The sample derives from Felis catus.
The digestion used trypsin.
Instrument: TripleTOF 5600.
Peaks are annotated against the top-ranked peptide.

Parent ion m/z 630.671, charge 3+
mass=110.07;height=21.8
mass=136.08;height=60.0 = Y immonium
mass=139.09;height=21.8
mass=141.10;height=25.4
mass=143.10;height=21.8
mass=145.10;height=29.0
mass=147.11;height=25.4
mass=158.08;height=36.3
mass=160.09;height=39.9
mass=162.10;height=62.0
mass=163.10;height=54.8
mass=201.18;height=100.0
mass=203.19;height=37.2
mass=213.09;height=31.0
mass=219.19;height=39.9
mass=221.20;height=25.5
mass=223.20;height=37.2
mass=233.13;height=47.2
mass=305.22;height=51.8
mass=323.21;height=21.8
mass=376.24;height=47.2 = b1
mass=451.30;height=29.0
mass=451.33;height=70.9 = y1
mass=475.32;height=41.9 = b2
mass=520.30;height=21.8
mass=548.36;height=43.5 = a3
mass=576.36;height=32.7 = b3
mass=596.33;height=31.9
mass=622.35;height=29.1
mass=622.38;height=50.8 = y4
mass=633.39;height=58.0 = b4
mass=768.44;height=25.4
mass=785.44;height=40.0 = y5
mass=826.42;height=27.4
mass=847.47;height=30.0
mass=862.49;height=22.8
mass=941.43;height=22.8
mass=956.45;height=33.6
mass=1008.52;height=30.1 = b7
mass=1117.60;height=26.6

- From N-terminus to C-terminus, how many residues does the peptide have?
  13 amino acid residues.

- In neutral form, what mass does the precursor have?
  Take the m/z, subtract 1.00728, multiply what remains by 3, and you get 1888.991 Da.

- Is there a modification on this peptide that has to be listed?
  Yes, the peptide carries an iTRAQ 8-plex tag on the N-terminus and an iTRAQ 8-plex tag on K13.

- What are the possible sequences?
  (+304.21)-AVTGYPDPYGGGK(+304.21)
Conf.: high, 99%

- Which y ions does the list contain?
  y1, y4 and y5.